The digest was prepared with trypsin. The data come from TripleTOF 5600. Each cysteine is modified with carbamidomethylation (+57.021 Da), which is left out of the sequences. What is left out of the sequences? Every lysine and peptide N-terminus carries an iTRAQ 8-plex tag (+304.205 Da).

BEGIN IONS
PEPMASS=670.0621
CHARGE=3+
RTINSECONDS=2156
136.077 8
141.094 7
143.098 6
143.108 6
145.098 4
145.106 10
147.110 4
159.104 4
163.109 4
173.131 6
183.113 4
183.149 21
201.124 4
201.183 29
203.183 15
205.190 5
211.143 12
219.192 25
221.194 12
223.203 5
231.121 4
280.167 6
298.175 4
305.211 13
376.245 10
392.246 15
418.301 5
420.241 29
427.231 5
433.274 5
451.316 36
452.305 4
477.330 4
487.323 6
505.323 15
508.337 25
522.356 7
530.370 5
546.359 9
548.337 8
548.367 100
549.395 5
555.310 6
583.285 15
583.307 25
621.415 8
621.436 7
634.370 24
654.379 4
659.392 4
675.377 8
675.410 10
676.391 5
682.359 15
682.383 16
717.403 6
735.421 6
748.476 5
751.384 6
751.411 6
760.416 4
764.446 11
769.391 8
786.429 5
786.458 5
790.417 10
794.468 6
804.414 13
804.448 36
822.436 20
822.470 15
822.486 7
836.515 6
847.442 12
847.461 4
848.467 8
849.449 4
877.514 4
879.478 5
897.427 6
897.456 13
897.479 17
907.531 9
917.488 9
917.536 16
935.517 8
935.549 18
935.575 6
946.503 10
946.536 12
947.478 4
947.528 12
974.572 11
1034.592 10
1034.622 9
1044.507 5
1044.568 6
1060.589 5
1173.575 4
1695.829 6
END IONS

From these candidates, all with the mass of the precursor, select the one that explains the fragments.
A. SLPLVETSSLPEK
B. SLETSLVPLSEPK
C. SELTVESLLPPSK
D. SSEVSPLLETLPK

Candidate B, SLETSLVPLSEPK. A count of matched b and y ions gives 4 for A, 12 for B, 4 for C and 3 for D.

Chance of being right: 0.99
What each peak is: {"548.37": "y2", "804.45": "b5-H2O", "451.32": "y1", "634.37": "b3", "822.44": "b5", "935.55": "b6", "917.54": "b6-H2O", "392.25": "b1", "505.32": "b2", "305.21": "tag ion", "764.45": "y4", "974.57": "y6", "1034.59": "b7", "907.53": "a6", "717.40": "b4-H2O", "735.42": "b4", "280.17": "int(PLS-H2O)", "487.32": "b2-H2O", "659.39": "y3-H2O", "477.33": "a2", "877.51": "y5", "298.18": "int(PLS)"}